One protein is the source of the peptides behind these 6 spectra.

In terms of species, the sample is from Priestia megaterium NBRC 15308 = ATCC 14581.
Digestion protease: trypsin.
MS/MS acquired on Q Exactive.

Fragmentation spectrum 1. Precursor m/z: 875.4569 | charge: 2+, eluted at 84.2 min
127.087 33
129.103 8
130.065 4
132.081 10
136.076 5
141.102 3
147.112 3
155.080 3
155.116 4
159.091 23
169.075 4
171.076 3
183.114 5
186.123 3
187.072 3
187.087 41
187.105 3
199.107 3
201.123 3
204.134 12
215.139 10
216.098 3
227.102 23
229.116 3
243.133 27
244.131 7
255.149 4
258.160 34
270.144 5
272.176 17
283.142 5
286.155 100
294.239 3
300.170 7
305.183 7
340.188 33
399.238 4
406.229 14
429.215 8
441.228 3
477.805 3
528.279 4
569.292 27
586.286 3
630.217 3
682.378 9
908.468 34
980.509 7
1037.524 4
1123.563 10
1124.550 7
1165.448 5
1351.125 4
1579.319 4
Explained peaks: 147.112 y1 +K, 204.134 y2 +G, 305.183 y3 +T, 406.229 y4 +T, 569.292 y5 +Y, 682.378 y6 +I, 908.468 y8 +PE, 1123.563 y11 +SGA, 286.155 b2 +VW, 399.238 b3 +I, 528.279 b4 +E, 129.103 y1-H2O, 186.123 y2-H2O, 187.105 y2-NH3, 258.160 a2, 199.107 internal PE-CO, 201.123 internal EV-CO, 215.139 internal IE-CO, 216.098 internal SGA, 227.102 internal PE, 229.116 internal EV, 243.133 internal IE, 244.131 internal VSG, 272.176 internal WI-CO, 300.170 internal WI, 340.188 internal PEI, 429.215 internal WIE, 136.076 immonium Y, 159.091 immonium W
Match: VWIEVSGAPEIYTTGK, 99%

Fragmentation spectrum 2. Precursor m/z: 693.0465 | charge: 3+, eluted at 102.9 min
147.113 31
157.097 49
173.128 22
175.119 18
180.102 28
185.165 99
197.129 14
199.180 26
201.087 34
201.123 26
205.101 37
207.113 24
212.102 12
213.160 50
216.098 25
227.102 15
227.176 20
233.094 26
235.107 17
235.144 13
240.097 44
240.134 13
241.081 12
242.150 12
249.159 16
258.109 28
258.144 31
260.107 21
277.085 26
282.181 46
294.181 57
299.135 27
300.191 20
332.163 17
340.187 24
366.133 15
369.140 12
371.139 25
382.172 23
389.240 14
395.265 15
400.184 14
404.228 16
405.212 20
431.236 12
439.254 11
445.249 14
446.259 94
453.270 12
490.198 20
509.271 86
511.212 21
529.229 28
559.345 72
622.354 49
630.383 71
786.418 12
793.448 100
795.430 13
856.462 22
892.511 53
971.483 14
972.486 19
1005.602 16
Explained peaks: 147.113 y1 +K, 389.240 y3 +LE, 446.259 y4 +G, 559.345 y5 +L, 630.383 y6 +A, 793.448 y7 +Y, 892.511 y8 +V, 1005.602 y9 +I, 213.160 b2 +IV, 300.191 b3 +S, 258.144 y2-H2O, 282.181 b3-H2O, 395.265 b4-H2O, 185.165 a2, 242.150 internal ALG, 299.135 internal PSN, 332.163 internal SLM, 400.184 internal PSNT, 405.212 internal YALG, 431.236 internal VSLM, 529.229 internal PSNTE
Match: IVSLMPSNTEIVYALGLEK, 99%
Apparently also in the isolation window: TMEQMQQEVDAYISQFK, charge 3, m/z 692.65; its peaks: 233.094 b2, 294.181 y2, 490.198 b4, 509.271 y4, 622.354 y5, 856.462 y7, 971.483 y8

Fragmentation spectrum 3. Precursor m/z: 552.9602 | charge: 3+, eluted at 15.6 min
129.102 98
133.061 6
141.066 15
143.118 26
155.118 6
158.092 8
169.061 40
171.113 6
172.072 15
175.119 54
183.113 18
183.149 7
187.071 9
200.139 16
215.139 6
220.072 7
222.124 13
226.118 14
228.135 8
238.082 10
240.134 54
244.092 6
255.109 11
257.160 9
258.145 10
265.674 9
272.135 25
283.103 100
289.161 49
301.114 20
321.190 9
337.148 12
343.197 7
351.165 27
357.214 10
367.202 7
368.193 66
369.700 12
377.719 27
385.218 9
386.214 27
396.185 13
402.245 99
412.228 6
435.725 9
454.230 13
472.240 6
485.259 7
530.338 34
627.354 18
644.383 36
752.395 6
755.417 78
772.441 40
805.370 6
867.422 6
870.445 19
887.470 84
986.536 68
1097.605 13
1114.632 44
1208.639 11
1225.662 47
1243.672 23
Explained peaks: 175.119 y1 +R, 289.161 y2 +N, 402.245 y3 +I, 530.338 y4 +K, 265.674 y4++, 644.383 y5 +N, 772.441 y6 +Q, 887.470 y7 +D, 986.536 y8 +V, 1114.632 y9 +K, 1243.672 y10 +E, 187.071 b2 +EG, 301.114 b3 +N, 158.092 y1-NH3, 272.135 y2-NH3, 385.218 y3-NH3, 257.160 y4-NH3++, 627.354 y5-NH3, 755.417 y6-NH3, 870.445 y7-NH3, 435.725 y7-NH3++, 485.259 y8-NH3++, 1097.605 y9-NH3, 1225.662 y10-H2O, 169.061 b2-H2O, 283.103 b3-H2O, 396.185 b4-H2O, 752.395 b7-H2O, 867.422 b8-H2O, 172.072 internal GN, 200.139 internal NI-CO, 228.135 internal NI, 240.134 internal EK-H2O, 244.092 internal DQ, 258.145 internal EK, 343.197 internal KVD, 357.214 internal EKV, 472.240 internal EKVD
Match: EGNIEKVDQNKINR, 99%

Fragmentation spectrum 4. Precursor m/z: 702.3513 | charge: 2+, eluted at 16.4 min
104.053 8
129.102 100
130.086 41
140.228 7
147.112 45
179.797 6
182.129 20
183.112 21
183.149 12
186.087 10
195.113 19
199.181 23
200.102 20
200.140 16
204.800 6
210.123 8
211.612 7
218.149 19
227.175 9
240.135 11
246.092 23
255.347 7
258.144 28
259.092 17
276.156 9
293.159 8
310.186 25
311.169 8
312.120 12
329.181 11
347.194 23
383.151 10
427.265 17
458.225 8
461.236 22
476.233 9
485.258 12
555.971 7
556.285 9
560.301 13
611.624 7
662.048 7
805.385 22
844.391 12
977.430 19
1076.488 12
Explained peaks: 147.112 y1 +K, 276.156 y2 +E, 347.194 y3 +A, 461.236 y4 +N, 560.301 y5 +V, 805.385 y7 +MN, 977.430 y9 +GD, 1076.488 y10 +V, 200.140 b2 +KA, 427.265 b4 +QV, 844.391 b8, 129.102 y1-H2O, 130.086 y1-NH3, 258.144 y2-H2O, 329.181 y3-H2O, 182.129 b2-H2O, 183.112 b2-NH3, 310.186 b3-H2O, 311.169 b3-NH3, 186.087 internal NA, 200.102 internal AQ, 246.092 internal MN, 104.053 immonium M
Match: KAQVGDMNVNAEK, 99%

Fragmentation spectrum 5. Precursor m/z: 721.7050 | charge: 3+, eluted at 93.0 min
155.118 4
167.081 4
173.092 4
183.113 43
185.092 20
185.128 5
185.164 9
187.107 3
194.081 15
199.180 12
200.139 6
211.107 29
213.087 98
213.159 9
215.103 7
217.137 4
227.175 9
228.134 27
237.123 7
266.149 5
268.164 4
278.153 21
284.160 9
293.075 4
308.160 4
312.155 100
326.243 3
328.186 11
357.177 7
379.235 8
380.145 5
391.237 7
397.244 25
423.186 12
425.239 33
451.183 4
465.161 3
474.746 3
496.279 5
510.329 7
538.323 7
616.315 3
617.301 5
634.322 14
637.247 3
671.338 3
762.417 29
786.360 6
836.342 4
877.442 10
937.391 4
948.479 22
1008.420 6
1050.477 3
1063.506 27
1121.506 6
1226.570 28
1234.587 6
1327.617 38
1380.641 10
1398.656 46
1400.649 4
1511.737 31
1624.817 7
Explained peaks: 278.153 y2 +MK, 391.237 y3 +I, 634.322 y5 +NE, 762.417 y6 +K, 877.442 y7 +D, 948.479 y8 +A, 474.746 y8++, 1063.506 y9 +D, 1226.570 y10 +Y, 1327.617 y11 +T, 1398.656 y12 +A, 1511.737 y13 +I, 1624.817 y14 +I, 228.134 b2 +LN, 616.315 y5-H2O, 617.301 y5-NH3, 1380.641 y12-H2O, 211.107 b2-NH3, 308.160 b3-NH3, 423.186 b4-NH3, 200.139 a2, 173.092 internal AT, 185.092 internal PD-CO, 185.128 internal IA, 185.164 internal VI-CO, 187.107 internal DV-CO, 199.180 internal II-CO, 213.087 internal PD, 213.159 internal VI, 215.103 internal DV, 227.175 internal II, 312.155 internal PDV, 326.243 internal VII, 328.186 internal DVI, 357.177 internal NEI, 380.145 internal TYD, 425.239 internal PDVI, 451.183 internal ATYD, 465.161 internal YDAD, 538.323 internal PDVII
Match: LNPDVIIATYDADKNEIMK, 99%

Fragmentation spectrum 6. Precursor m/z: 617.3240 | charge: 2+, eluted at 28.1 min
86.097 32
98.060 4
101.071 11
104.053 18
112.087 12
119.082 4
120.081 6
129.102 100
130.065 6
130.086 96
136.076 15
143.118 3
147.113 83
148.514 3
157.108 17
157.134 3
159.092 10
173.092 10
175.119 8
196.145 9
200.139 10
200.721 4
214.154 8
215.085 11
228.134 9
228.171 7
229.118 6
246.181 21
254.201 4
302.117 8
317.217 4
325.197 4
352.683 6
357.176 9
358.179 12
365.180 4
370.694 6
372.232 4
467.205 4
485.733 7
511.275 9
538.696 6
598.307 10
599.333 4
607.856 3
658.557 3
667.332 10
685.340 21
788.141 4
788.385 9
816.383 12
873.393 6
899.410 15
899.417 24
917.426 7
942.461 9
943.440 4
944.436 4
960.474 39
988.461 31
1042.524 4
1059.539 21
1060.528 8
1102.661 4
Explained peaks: 147.113 y1 +K, 246.181 y2 +V, 317.217 y3 +A, 325.197 b3 +RPA, 511.275 b4 +W, 598.307 b5 +S, 685.340 b6 +S, 816.383 b7 +M, 917.426 b8 +T, 988.461 b9 +A, 129.102 y1-H2O, 130.086 y1-NH3, 228.171 y2-H2O, 667.332 b6-H2O, 899.417 b8-H2O, 485.733 b9-H2O++, 788.385 a7, 960.474 a9, 173.092 internal TA, 104.053 immonium M, 112.087 immonium R-NH3, 159.092 immonium W
Match: RPAWSSMTAVK, 99%

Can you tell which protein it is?
Periplasmic binding family protein (BG04_4294, A0A0B6A8T1).

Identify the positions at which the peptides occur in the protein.
IVSLMPSNTEIVYALGLEK (65-83), KAQVGDMNVNAEK (101-113), VWIEVSGAPEIYTTGK (204-219), LNPDVIIATYDADKNEIMK (253-271), RPAWSSMTAVK (272-282), EGNIEKVDQNKINR (283-296).

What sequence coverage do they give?
29% (92 of 319 residues).